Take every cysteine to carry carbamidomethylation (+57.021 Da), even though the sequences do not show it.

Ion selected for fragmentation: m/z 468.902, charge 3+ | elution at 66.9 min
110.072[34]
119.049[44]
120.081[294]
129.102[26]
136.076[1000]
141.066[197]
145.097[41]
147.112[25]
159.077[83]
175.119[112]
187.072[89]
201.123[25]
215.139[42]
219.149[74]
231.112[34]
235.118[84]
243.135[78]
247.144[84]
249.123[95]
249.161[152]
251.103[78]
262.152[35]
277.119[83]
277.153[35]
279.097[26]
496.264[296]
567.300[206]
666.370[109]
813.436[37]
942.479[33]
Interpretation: ADYLEFVAPHSR
Est. probability: 0.99
Modifications: none | Elemental formula: C64H93N17O19 | Calculated monoisotopic mass: 1403.6834 Da | Matched intensity: 89% | Bonds covered: 8 of 11 | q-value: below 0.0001 | Residues whose order the peaks leave open: A1-D2, Y3-L4, P9-H10
Explained peaks:
- 136.076: imm Y
- 496.264: y4
- 120.081: imm F
- 567.300: y5
- 249.161: int. YL-CO
- 175.119: y1
- 666.370: y6
- 249.123: int. EF-CO
- 187.072: b2
- 235.118: int. PH
- 247.144: int. FV
- 159.077: a2
- 277.119: int. EF
- 251.103: int. DY-CO
- 243.135: int. LE
- 219.149: int. FV-CO
- 215.139: int. LE-CO
- 813.436: y7
- 277.153: int. YL
- 262.152: y2
- 110.072: imm H
- 942.479: y8
- 279.097: int. DY

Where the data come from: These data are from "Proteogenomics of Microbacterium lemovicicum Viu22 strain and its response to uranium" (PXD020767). Organism: Microbacterium sp. LEw-1055. Proteins separated by SDS-PAGE, bands sliced and digested with trypsin; peptides analysed by nanoLC-MS/MS on a Q Exactive HF with a 180-min gradient. Digestion of the proteins employed trypsin. Recorded on Q Exactive HF.